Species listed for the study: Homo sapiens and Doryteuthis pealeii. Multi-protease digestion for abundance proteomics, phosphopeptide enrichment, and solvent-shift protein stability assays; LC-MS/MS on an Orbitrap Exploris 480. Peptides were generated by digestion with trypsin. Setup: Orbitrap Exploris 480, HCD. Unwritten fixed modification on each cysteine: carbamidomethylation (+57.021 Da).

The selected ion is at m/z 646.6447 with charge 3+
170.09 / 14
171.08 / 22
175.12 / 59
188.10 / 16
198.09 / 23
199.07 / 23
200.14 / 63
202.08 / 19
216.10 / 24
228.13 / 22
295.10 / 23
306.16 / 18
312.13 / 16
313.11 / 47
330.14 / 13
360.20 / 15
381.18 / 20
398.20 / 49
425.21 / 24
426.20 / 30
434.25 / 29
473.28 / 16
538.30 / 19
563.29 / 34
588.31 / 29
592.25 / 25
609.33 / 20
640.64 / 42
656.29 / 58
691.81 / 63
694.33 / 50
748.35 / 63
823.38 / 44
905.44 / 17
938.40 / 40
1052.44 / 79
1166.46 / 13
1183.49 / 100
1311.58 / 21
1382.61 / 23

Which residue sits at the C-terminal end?
R (arginine).

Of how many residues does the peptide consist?
It has 16 residues.

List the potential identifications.
QSNILAKMNDEMEKMR 0.99

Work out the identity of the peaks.
y(1) 175.12
a(2) 188.10
b(2)-H2O 198.09
b(2)-NH3 199.07
int. AK 200.14
int. SN 202.08
b(2) 216.10
int. NI 228.13
y(2) 306.16
b(3)-H2O 312.13
b(3)-NH3 313.11
b(3) 330.14
b(4)-H2O 425.21
b(4)-NH3 426.20
y(3) 434.25
b(5)-H2O 538.30
y(4) 563.29
y(9)²⁺ 592.25
b(6)-H2O 609.33
parent-H2O³⁺ 640.64
y(10)²⁺ 656.29
y(11)²⁺ 691.81
y(5) 694.33
y(12)²⁺ 748.35
y(6) 823.38
y(15)²⁺ 905.44
y(7) 938.40
y(8) 1052.44
y(9)-NH3 1166.46
y(9) 1183.49
y(10) 1311.58
y(11) 1382.61

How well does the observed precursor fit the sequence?
The calculated m/z equals 646.6462; accordingly, the error equals -2.4 ppm.